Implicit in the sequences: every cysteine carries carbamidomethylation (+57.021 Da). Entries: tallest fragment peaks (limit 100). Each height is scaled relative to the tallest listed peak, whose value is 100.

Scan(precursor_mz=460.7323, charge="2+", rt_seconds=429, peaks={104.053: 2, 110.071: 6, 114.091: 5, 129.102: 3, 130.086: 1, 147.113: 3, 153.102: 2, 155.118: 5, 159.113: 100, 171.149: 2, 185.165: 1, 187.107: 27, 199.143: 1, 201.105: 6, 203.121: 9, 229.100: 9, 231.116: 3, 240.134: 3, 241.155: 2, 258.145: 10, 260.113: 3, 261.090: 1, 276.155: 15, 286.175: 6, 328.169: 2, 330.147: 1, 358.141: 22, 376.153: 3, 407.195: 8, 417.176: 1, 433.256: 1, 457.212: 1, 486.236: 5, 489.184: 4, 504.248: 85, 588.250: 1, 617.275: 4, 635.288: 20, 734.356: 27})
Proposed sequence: SVVMPMEK
Assignment confidence: 99%
Modifications: none | Calculated mass: 919.4507 Da | Error: -0.7 ppm | Bond coverage: 6 of 7 | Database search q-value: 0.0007 | Precursor neutral mass: 919.450 Da | Stretches of unproven order: S1-V2
What each peak is: 159.113 a2, 504.248 y4, 187.107 b2, 734.356 y6, 358.141 int PME, 635.288 y5, 276.155 y2, 258.145 y2-H2O, 229.100 int MP, 203.121 int VM-CO, 407.195 y3, 201.105 int MP-CO, 286.175 b3, 486.236 y4-H2O, 489.184 int MPME, 617.275 y5-H2O, 231.116 int VM, 147.113 y1, 129.102 y1-H2O, 328.169 int VMP, 104.053 immonium M, 171.149 int VV-CO, 130.086 y1-NH3, 199.143 int VV, 261.090 int ME

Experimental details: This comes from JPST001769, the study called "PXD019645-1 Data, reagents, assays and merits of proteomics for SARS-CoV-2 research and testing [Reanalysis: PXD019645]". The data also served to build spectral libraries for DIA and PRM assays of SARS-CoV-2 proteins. The protease here was trypsin. Mass spectrometer: Orbitrap Fusion Lumos.